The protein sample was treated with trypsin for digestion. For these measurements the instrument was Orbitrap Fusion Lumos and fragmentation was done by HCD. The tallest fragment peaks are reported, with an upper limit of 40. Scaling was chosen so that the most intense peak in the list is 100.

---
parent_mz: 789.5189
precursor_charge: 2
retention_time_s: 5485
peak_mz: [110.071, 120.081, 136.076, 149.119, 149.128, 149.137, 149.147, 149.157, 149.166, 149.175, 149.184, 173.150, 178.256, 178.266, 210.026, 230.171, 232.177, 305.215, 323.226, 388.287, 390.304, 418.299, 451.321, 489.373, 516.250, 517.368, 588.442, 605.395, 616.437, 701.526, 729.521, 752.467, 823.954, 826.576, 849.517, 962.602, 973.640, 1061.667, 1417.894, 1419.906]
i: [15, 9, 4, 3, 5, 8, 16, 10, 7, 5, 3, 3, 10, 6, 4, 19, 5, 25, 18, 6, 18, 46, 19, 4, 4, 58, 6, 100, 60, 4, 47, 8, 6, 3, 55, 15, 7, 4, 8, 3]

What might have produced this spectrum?
1) (tmtpro)-LVVLPFPGK(tmtpro) (firm)

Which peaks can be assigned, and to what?
120.08 -> immonium F | 305.22 -> cleaved tag | 390.30 -> a1 | 418.30 -> b1 | 451.32 -> y1 | 489.37 -> a2 | 517.37 -> b2 | 588.44 -> a3 | 605.40 -> y3 | 616.44 -> b3 | 701.53 -> a4 | 729.52 -> b4 | 752.47 -> y4 | 826.58 -> b5 | 849.52 -> y5 | 962.60 -> y6 | 973.64 -> b6 | 1061.67 -> y7

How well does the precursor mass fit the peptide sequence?
The m/z should be 789.5174 in theory, so the error is +1.9 ppm.

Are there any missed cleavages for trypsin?
None.